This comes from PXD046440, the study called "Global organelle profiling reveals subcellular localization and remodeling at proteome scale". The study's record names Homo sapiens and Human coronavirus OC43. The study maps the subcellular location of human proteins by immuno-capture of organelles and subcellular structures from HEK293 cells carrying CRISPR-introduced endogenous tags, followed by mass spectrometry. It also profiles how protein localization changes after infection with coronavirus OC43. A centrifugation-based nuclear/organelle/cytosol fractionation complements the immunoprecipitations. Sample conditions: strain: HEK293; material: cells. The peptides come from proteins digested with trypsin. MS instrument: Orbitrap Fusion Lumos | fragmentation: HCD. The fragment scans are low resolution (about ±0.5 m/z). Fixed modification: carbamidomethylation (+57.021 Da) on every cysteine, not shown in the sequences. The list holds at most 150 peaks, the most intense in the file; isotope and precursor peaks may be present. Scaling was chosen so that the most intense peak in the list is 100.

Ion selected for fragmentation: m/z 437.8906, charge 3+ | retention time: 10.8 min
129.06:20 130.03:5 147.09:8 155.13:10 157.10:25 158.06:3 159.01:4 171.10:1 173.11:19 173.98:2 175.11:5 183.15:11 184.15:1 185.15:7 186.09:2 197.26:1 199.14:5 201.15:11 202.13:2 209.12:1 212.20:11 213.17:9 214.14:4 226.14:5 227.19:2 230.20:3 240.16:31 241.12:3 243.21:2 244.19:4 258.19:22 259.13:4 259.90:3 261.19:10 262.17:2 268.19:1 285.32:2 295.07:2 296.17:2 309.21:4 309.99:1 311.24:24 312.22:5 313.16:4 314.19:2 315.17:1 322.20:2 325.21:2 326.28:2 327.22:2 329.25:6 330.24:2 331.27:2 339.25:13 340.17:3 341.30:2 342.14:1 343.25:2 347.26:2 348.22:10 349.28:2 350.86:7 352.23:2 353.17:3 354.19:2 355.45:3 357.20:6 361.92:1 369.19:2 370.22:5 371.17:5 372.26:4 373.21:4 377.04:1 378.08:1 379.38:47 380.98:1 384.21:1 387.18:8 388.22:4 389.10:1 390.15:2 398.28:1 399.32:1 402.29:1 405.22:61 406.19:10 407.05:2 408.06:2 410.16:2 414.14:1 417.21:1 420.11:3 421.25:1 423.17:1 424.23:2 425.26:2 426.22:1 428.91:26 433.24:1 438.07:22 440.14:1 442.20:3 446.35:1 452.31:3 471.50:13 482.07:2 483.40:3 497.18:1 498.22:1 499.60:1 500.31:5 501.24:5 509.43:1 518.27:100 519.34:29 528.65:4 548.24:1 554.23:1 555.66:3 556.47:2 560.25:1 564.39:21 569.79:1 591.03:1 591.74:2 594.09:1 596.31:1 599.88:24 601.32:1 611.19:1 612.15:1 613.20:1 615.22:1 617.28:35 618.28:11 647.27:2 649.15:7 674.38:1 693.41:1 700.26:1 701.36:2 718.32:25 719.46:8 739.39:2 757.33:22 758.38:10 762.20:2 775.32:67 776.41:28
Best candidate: QLQEIFENYK
Probability correct: 50%
Alternatives: anything else (prob. 50%)
What each peak is:
- 129.06: y1-H2O
- 147.09: y1
- 370.22: b3